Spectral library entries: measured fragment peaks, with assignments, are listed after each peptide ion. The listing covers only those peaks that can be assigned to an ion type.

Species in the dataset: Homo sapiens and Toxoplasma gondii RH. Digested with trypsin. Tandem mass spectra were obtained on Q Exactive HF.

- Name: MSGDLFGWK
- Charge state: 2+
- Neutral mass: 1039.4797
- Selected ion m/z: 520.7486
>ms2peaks
1) 120.081 : 11.06 = F immonium
2) 129.103 : 6.49 = y(1)-H2O
3) 130.087 : 2.96 = y(1)-NH3
4) 147.113 : 5.17 = y(1)
5) 333.193 : 6.46 = y(2)
6) 373.174 : 4.56 = internal SGDL
7) 390.214 : 18.99 = y(3)
8) 537.282 : 24.01 = y(4)
9) 650.369 : 22.20 = y(5)
10) 765.392 : 11.99 = y(6)
11) 822.415 : 41.77 = y(7)
12) 891.442 : 6.13 = y(8)-H2O
13) 909.449 : 100.00 = y(8)
Chance of being right: 99%

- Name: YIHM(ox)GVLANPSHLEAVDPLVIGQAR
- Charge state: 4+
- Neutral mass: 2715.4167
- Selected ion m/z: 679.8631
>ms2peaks
1) 414.213 : 8.50 = b(3)
2) 431.237 : 34.20 = y(4)
3) 544.321 : 59.96 = y(5)
4) 643.390 : 46.04 = y(6)
5) 668.829 : 5.84 = b(12)^2
6) 717.336 : 7.83 = b(6)
7) 725.365 : 8.29 = b(13)^2
8) 756.472 : 7.13 = y(7)
9) 789.891 : 29.30 = b(14)^2
10) 825.410 : 45.58 = b(15)^2
11) 830.429 : 9.23 = b(7)
12) 853.529 : 10.50 = y(8)
13) 874.944 : 23.49 = b(16)^2
14) 923.452 : 14.22 = b(17)-H2O^2
15) 932.460 : 100.00 = b(17)^2
16) 1015.505 : 18.16 = b(9)
Chance of being right: 99%

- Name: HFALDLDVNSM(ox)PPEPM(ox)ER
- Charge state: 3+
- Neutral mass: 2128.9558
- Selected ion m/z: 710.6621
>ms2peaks
1) 285.135 : 6.76 = b(2)
2) 404.202 : 7.37 = y(7)-CH4SO^2
3) 436.204 : 24.87 = y(7)^2
4) 484.251 : 12.76 = y(4)-CH4SO
5) 548.254 : 20.40 = y(4)
6) 556.777 : 6.34 = b(10)^2
7) 584.284 : 18.22 = b(5)
8) 697.365 : 25.96 = b(6)
9) 774.346 : 34.95 = y(6)
10) 794.386 : 11.60 = b(7)-H2O
11) 807.402 : 100.00 = y(7)-CH4SO
12) 812.394 : 88.19 = b(7)
13) 853.394 : 10.48 = y(7)-H2O
14) 871.398 : 99.12 = y(7)
15) 883.465 : 9.00 = a(8)
16) 911.464 : 44.78 = b(8)
17) 954.439 : 7.94 = y(8)-CH4SO
18) 1025.497 : 21.20 = b(9)
19) 1094.524 : 22.73 = b(10)-H2O
20) 1112.530 : 16.96 = b(10)
Chance of being right: 99%

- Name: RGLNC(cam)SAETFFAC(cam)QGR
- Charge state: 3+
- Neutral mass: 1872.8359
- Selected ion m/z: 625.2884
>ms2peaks
1) 120.081 : 9.26 = F immonium
2) 175.120 : 6.64 = y(1)
3) 520.229 : 22.44 = y(4)
4) 591.267 : 51.93 = y(5)
5) 660.325 : 12.61 = a(6)
6) 670.311 : 6.00 = b(6)-H2O
7) 688.322 : 20.18 = b(6)
8) 731.359 : 18.66 = a(7)
9) 738.336 : 100.00 = y(6)
10) 759.359 : 36.79 = b(7)
11) 860.407 : 16.73 = a(8)
12) 885.408 : 43.37 = y(7)
13) 888.399 : 47.99 = b(8)
14) 961.448 : 10.08 = a(9)
15) 989.452 : 30.91 = b(9)
16) 1115.501 : 12.73 = y(9)
17) 1136.537 : 39.60 = b(10)
Chance of being right: 99%

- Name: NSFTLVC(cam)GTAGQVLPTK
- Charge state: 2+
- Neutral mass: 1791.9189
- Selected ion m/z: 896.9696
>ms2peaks
1) 120.081 : 4.88 = F immonium
2) 248.162 : 3.46 = y(2)
3) 331.141 : 3.54 = b(3)-H2O
4) 345.213 : 23.18 = y(3)
5) 349.150 : 6.49 = b(3)
6) 432.187 : 16.64 = b(4)-H2O
7) 450.200 : 5.20 = b(4)
8) 458.300 : 10.19 = y(4)
9) 545.274 : 9.89 = b(5)-H2O
10) 563.279 : 6.39 = b(5)
11) 971.553 : 36.58 = y(10)
12) 1131.584 : 100.00 = y(11)
13) 1230.656 : 59.82 = y(12)
Chance of being right: 99%